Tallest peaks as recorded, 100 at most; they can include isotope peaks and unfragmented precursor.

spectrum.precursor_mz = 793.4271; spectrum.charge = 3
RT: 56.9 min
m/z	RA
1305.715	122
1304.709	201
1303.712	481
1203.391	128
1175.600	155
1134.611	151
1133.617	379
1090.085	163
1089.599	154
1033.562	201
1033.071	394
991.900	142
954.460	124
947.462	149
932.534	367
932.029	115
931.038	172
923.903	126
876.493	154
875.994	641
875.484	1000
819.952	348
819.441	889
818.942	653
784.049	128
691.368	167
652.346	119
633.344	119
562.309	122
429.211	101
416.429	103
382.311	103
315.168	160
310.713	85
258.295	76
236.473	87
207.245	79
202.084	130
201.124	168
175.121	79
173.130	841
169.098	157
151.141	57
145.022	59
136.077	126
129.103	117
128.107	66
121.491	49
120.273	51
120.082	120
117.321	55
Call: SINSNLLGYIGIDTIIEQMRK
ID confidence: 0.90
Modified residues: none | Molecular formula: C104H176N28O33S | Calculated mass: 2377.2675 Da | Precursor error: -3.4 ppm | Intensity explained: 63% | Cleavages seen: 9 of 20 | From protein: Neuronal-specific septin-3 (SEPTIN3, Q9UH03) | Protein positions: 33-53 | Observed mass: 2377.259 Da | Stretches of unproven order: S1-I2, S4-N5, G8-I10, G11-I12, D13-I16, Q18-K21
Ions assigned: 129.10 y_1-H2O; 136.08 immonium Y; 173.13 a_2; 201.12 b_2; 202.08 int. NS; 315.17 b_3; 429.21 int. INSN; 562.31 y_4; 691.37 y_5; 818.94 y_14++; 819.44 y_14++ 13C; 875.48 y_15++; 875.99 y_15++ 13C; 876.49 y_15++ 13C2; 932.03 y_16++; 1089.60 y_19++; 1133.62 y_9; 1134.61 y_9 13C; 1303.71 y_11; 1304.71 y_11 13C; 1305.72 y_11 13C2

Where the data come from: Source species: Homo sapiens. Fragmentation: HCD.